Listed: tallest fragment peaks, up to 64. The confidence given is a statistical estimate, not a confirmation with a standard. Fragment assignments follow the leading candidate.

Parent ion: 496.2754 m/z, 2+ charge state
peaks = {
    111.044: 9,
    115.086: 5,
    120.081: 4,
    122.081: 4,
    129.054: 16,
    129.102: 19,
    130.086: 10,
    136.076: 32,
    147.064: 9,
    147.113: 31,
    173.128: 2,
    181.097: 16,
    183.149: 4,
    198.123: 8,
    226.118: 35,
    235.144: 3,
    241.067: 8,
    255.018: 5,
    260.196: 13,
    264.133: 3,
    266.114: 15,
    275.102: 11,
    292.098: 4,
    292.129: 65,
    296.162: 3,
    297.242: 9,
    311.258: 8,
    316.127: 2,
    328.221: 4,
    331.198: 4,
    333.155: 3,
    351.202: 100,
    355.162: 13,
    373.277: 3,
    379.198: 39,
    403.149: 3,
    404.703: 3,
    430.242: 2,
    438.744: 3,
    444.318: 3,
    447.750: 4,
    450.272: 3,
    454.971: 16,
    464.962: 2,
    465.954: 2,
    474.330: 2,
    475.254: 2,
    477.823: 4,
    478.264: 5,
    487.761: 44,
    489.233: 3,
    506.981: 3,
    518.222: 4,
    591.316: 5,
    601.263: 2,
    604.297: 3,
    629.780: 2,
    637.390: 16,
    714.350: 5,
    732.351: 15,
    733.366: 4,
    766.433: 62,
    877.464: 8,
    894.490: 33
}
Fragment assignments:
ion	m/z
y1 +K	147.113
y2 +L	260.196
y3 +L	373.277
y4 +T	474.330
y5 +Y	637.390
y6 +E	766.433
y7 +Q	894.490
y7^2	447.750
b2 +PQ	226.118
b3 +E	355.162
b4 +Y	518.222
b6 +TL	732.351
y1-H2O	129.102
y1-NH3	130.086
y7-NH3	877.464
y7-H2O^2	438.744
b5-H2O	601.263
b6-H2O	714.350
a2	198.123
prec-NH3^2	487.761
internal TLL	328.221
Imm-Y	136.076
Likeliest peptide: PQEYTLLK
P(correct): 99%
Molecular formula: C46H74N10O14
Matched intensity: 47%
Protein: Leucine--tRNA ligase, cytoplasmic (LARS1, Q9P2J5)

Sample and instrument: The sample derives from Homo sapiens. The spectra were recorded with HCD fragmentation.